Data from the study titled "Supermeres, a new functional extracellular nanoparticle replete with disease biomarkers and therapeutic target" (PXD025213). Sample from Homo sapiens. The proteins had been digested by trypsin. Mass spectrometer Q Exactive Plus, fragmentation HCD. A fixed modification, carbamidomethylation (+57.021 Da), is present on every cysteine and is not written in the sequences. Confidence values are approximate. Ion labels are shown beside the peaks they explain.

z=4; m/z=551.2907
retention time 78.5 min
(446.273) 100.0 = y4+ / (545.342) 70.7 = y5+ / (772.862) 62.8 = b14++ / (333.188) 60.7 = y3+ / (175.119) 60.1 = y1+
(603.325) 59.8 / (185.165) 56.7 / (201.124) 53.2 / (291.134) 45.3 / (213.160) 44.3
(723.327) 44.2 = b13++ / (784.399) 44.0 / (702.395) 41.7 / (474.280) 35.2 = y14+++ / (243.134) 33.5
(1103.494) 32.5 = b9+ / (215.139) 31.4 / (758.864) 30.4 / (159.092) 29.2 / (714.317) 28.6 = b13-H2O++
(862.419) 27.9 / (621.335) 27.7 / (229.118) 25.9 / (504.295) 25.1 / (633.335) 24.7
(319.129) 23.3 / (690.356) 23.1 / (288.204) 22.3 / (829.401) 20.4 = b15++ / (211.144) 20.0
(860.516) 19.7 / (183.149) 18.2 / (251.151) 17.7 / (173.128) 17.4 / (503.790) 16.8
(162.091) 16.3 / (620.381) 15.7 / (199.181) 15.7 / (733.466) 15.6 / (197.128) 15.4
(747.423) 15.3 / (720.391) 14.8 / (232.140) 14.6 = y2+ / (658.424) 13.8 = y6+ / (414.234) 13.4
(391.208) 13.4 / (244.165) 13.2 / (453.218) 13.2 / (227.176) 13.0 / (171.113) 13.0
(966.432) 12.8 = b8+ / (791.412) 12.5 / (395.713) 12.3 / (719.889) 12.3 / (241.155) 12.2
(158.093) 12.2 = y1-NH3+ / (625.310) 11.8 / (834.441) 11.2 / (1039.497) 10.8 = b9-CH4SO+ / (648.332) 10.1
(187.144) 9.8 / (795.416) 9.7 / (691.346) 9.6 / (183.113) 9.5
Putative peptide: DRTDM(ox)FAIHPTSGVIVLTGR 99%
Mods: oxidation on M5; Matched intensity: 35%; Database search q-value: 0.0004; Protein match: Protocadherin Fat 1 (FAT1, Q14517); Residues: 190-209; Taxon: Homo sapiens; Order not fixed by the main ion series: D1-F6, A7-I8, P10-G13